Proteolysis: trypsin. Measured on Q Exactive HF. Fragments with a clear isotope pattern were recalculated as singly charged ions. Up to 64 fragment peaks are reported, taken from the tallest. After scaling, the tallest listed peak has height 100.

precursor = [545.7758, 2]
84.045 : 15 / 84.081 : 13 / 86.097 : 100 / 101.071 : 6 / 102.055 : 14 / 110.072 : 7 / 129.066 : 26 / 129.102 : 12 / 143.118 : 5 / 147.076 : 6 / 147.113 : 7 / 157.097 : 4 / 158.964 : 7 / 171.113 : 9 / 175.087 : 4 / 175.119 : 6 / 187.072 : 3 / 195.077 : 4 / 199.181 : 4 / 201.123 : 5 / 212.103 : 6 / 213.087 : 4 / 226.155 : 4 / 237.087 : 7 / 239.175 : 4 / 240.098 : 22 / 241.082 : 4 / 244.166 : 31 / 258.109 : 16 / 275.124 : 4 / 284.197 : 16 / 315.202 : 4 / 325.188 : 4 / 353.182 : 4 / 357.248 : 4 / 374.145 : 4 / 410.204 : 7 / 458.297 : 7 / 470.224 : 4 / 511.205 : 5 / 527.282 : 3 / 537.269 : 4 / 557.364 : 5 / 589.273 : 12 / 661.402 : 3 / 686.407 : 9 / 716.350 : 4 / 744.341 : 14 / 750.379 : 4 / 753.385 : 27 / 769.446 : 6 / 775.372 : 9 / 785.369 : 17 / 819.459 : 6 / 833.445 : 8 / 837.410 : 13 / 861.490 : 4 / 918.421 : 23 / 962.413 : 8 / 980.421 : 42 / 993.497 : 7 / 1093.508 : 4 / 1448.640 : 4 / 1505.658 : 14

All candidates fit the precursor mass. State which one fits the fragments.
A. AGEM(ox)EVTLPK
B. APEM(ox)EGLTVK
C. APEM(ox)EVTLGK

Chosen: A (AGEM(ox)EVTLPK).

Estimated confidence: 99%
Fragment ions:
- Imm-L/I, 86.097
- y2, 244.166
- b2, 129.066
- b3-H2O, 240.098
- b3, 258.109
- Imm-E-H2O, 84.045
- Imm-E, 102.055
- Imm-K-NH3, 84.081
- y1-H2O, 129.102
- y6, 686.407
- y7, 833.445
- y1, 147.113
- y4, 458.297
- a2, 101.071
- y7-CH4SO, 769.446
- y5, 557.364
- y3, 357.248
- parent-NH3²⁺, 537.269
- y2-H2O, 226.155